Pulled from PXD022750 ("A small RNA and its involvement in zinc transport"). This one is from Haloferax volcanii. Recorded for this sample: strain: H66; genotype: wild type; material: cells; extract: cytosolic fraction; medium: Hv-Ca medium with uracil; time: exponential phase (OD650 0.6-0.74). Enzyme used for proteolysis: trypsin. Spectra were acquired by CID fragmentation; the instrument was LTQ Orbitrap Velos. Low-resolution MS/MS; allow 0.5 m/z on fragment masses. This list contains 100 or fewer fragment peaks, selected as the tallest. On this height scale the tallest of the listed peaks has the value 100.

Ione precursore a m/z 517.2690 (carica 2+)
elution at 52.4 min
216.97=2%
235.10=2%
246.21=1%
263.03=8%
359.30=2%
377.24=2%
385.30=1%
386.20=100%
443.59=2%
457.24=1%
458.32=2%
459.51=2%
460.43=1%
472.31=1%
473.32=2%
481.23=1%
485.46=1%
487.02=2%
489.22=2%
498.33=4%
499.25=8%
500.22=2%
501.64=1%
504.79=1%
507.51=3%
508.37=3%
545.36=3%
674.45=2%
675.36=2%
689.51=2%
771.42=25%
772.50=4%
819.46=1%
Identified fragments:
a2: 235.10
b2: 263.03
y3: 359.30
y7++: 386.20
y5: 545.36
y7: 771.42
y7 iso1: 772.50
First choice: FDPESVLAR
Conf.: 99%
Modified residues: none
Chemical formula: C46H72N12O15
Calculated mass: 1032.5240 Da
Mass error: -0.5 ppm
Share of listed intensity explained: 74%
Bonds covered: 3 of 8